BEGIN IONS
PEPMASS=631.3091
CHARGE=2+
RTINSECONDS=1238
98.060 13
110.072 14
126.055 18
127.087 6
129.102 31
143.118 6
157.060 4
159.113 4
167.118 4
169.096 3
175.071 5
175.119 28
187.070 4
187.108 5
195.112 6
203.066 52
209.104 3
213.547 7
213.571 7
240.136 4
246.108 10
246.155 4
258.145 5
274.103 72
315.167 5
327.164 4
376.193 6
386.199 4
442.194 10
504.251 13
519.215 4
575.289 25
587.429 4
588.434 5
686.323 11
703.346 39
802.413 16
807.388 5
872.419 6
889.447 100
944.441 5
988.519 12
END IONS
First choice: SDAVSVQAQSNR (almost certain)
Modifications: none; Elemental formula: C49H84N18O21; Calculated mass: 1260.6058 Da; Error: -1.7 ppm; Backbone bonds with an ion: 9 of 11; Protein match: DH domain-containing protein (DPMN_124233, A0A9D4JS03); Location: 486-497; Organism: Dreissena polymorpha; Observed mass: 1260.604 Da; Residues whose order the peaks leave open: S1-D2, S10-N11
Explained peaks: 159.11 [int. VS-CO] | 169.10 [int. VS-H2O] | 175.07 [a2] | 175.12 [y1] | 187.07 [int. DA] | 187.11 [int. VS] | 203.07 [b2] | 240.14 [int. AVS-H2O] | 246.11 [a3] | 258.15 [int. AVS] | 274.10 [b3] | 315.17 [int. SVQ] | 376.19 [y3] | 442.19 [b5-H2O] | 504.25 [y4] | 575.29 [y5] | 686.32 [y6-NH3] | 703.35 [y6] | 802.41 [y7] | 872.42 [y8-NH3] | 889.45 [y8] | 988.52 [y9]

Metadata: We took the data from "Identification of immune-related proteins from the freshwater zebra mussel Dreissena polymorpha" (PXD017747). Organism of origin: Dreissena polymorpha. Digestion enzyme: trypsin. The peptides were measured on Q Exactive HF.